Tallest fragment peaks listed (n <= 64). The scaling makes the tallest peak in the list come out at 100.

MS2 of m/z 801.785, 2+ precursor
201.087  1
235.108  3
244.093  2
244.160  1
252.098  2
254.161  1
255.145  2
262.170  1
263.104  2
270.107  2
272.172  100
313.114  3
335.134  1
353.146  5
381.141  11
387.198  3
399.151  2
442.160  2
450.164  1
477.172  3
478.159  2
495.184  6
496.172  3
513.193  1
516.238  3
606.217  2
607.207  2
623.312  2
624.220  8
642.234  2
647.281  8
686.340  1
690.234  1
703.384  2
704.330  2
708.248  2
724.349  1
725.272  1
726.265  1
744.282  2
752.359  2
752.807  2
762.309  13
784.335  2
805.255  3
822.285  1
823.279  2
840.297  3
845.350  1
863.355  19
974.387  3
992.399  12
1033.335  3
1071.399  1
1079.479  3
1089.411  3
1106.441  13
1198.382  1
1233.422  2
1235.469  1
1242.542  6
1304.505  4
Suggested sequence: EAS(ph)ENETDMEDPR, almost certain
Mods: phosphorylation on S3; Bond coverage: 9 of 12; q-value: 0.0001; Protein: Nesprin-2 (SYNE2, Q8WXH0); Location: 6359-6371; Organism: Homo sapiens; Measured neutral mass: 1601.555 Da
Peak identities: b_2+ (201.087), int(EN) (244.093), y_2-H2O+ (254.161), y_2-NH3+ (255.145), b_3-H3PO4+ (270.107), y_2+ (272.172), y_3+ (387.198), b_4-H3PO4+ (399.151), b_5-H3PO4+ (513.193), y_4+ (516.238), b_6-H3PO4+ (642.234), y_5+ (647.281), y_6+ (762.309), y_7-H2O+ (845.350), y_7+ (863.355), y_8-H2O+ (974.387), y_8+ (992.399), y_9-NH3+ (1089.411), y_9+ (1106.441), b_11-H3PO4+ (1233.422), y_11-H3PO4+ (1304.505)

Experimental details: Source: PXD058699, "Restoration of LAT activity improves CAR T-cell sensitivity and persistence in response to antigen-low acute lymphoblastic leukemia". The sample was taken from Homo sapiens. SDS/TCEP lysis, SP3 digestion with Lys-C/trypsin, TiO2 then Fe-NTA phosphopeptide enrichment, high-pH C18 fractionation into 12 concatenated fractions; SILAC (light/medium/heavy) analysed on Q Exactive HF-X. Digest: trypsin. What were the spectra measured on? Q Exactive HF-X. Where isotope peaks gave a fragment's charge, it was converted to its singly charged m/z.